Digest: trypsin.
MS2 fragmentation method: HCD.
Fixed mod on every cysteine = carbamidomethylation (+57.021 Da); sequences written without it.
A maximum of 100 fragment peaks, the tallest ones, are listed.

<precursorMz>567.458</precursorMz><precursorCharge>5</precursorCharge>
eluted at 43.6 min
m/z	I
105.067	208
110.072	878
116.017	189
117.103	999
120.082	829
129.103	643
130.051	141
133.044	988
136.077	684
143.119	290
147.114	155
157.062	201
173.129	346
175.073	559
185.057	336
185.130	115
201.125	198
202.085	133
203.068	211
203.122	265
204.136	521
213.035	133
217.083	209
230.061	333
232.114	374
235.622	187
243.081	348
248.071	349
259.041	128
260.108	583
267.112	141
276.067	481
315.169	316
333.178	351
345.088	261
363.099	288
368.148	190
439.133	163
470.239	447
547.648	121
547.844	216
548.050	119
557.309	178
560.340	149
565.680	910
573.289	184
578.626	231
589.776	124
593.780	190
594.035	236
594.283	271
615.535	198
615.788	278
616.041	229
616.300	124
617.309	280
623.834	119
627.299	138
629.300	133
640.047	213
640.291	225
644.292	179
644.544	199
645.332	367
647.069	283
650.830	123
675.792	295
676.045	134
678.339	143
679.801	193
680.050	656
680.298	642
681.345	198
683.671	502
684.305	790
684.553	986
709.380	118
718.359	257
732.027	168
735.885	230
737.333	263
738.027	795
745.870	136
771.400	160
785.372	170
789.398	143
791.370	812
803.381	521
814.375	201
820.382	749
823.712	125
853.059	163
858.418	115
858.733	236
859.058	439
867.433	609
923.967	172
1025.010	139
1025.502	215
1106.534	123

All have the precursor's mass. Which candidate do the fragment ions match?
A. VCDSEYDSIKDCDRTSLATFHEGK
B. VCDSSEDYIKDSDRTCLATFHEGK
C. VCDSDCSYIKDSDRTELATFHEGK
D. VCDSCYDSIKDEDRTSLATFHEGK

D

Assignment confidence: 99%
Fragment matches:
m/z 133.044: imm C(cam)
m/z 110.072: imm H
m/z 120.082: imm F
m/z 791.370: y20^3
m/z 738.027: y19^3
m/z 820.382: y21^3
m/z 136.077: imm Y
m/z 129.103: y1-H2O
m/z 867.433: y15^2
m/z 260.108: b2
m/z 204.136: y2
m/z 803.381: y14^2
m/z 683.671: y18^3
m/z 470.239: y4
m/z 232.114: a2
m/z 645.332: y17^3
m/z 333.178: y3
m/z 315.169: y3-H2O
m/z 363.099: int. CDS
m/z 617.309: y5
m/z 345.088: int. CDS-H2O
m/z 718.359: y6
m/z 858.733: y22^3
m/z 578.626: y15^3
m/z 681.345: y12^2
m/z 235.622: y4^2
m/z 923.967: y16^2
m/z 439.133: int. CYD
m/z 147.114: y1
m/z 789.398: y7
m/z 1025.010: y18^2
m/z 745.870: y13^2
m/z 1106.534: y19^2
m/z 623.834: y11^2
m/z 858.418: y15-H2O^2